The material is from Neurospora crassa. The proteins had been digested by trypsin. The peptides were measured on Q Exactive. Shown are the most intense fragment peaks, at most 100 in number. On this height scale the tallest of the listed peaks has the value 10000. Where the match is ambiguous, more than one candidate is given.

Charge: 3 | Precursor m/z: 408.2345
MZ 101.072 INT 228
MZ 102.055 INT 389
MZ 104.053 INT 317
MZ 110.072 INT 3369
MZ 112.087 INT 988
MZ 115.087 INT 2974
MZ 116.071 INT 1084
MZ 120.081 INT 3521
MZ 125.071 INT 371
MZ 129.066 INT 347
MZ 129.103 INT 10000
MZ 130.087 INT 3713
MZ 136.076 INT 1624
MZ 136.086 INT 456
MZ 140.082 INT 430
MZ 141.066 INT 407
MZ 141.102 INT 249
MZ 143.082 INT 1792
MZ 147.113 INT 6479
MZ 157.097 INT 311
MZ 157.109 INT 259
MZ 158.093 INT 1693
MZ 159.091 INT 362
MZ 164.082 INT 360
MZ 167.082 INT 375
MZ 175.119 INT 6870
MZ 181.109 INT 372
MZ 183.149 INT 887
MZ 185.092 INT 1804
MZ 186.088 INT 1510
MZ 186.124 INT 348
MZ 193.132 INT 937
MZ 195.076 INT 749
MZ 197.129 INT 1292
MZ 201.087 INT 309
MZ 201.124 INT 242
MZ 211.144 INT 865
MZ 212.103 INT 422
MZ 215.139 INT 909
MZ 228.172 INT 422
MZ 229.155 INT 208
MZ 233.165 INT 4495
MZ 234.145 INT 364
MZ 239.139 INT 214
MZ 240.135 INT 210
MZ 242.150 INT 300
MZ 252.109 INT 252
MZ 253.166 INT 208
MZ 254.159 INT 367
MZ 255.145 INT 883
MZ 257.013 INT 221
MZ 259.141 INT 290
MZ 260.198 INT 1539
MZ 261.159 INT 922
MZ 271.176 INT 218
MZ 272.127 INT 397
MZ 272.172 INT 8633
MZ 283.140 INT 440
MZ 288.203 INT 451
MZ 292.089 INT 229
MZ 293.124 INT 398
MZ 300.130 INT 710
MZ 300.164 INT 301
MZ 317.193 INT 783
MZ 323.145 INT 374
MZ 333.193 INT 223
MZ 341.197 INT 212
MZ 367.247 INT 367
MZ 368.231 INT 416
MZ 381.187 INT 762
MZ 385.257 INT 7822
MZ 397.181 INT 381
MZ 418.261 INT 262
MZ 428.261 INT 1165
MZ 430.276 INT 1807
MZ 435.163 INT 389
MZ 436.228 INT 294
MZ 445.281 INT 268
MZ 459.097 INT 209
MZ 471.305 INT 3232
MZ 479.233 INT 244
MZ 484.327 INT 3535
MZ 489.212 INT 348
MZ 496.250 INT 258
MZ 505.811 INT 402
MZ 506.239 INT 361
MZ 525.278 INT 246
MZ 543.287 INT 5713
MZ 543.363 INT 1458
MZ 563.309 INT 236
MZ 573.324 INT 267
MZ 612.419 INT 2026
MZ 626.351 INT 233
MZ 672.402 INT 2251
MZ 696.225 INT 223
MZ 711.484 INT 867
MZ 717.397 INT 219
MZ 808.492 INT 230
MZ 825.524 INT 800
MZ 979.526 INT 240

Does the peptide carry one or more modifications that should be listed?
No reportable modification.

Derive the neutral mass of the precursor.
1221.682 Da, which is the difference m/z − 1.00728 multiplied by 3.

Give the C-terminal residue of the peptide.
R = arginine.

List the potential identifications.
DPNANVKVPLR (0.99)

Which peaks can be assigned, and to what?
- y3, 385.257
- y1, 175.119
- y4, 484.327
- y5, 612.419
- a2, 185.092
- y1-17, 158.093
- R-17 immonium, 112.087
- y3^2, 193.132
- y6, 711.484
- y7, 825.524
- b2-18, 195.076
- int NAN, 300.130
- y2, 288.203
- int PNA, 283.140
- y3-17, 368.231
- y9^2, 505.811
- int PNAN, 397.181
- y3-18, 367.247
- y1-18, 157.109
- int PNANV, 496.250
- y7-17, 808.492
- y2-17, 271.176

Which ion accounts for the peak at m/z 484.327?
You are looking at y4 at m/z 484.327, which corresponds to the last 4 residues (VPLR), charge 1+.

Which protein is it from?
Spermidine synthase (spe-3, Q9Y8H7), residues 247 to 257.

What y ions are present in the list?
y1, y2, y3, y4, y5, y6, y7 and y9.

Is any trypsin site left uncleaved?
Missed after K7; count 1.